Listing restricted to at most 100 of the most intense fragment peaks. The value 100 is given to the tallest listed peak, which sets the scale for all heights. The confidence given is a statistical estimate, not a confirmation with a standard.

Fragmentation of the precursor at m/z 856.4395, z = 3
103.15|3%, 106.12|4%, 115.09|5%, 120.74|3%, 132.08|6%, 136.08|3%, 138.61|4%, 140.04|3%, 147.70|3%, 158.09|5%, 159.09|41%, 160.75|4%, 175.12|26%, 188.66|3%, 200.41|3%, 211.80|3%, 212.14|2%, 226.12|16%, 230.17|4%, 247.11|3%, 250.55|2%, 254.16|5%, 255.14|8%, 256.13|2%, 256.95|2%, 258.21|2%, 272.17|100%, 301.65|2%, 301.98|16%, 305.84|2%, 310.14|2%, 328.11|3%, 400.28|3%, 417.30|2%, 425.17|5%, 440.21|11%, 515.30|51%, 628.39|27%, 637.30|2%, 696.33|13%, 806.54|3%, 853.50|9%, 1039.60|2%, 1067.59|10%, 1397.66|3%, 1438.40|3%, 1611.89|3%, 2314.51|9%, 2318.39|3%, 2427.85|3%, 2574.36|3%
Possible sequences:
1) [TMT6plex]-GLDIPQVDWIVQYDPPDDPR (prob. 0.90)
Calculated mass: 2566.2907 Da
Precursor mass error: +2.3 ppm
Explained intensity: 76%
Cleavages seen: 8 of 19
Source protein: Probable ATP-dependent RNA helicase pitchoune (pit, Q9VD51)
Residues whose order the peaks leave open: G1-L2, P5-Q6, V7-D8, W9-D14, P15-D18
Annotation: 272.17 (y_2); 515.30 (b_3); 159.09 (imm W); 628.39 (b_4); 175.12 (y_1); 226.12 (internal PQ); 696.33 (y_6); 440.21 (internal PQVD); 1067.59 (b_8); 853.50 (b_6); 255.14 (y_2-NH3); 254.16 (y_2-H2O); 425.17 (internal DPPD); 158.09 (y_1-NH3); 230.17 (tag ion); 400.28 (b_2); 328.11 (internal PDD); 136.08 (imm Y); 1039.60 (a_8); 310.14 (internal DPP)

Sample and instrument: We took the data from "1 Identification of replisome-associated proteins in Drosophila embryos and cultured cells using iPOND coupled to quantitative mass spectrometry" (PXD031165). The biological source of the sample is Drosophila melanogaster. The sample: material: whole embryos; time: 3-5 h after egg laying (post-MZT); extract: iPOND streptavidin pull-down of EdU-labelled nascent chromatin; multiplexed conditions: EdU pulse and thymidine chase replicates. Digestion protease: trypsin. Fragmentation = HCD.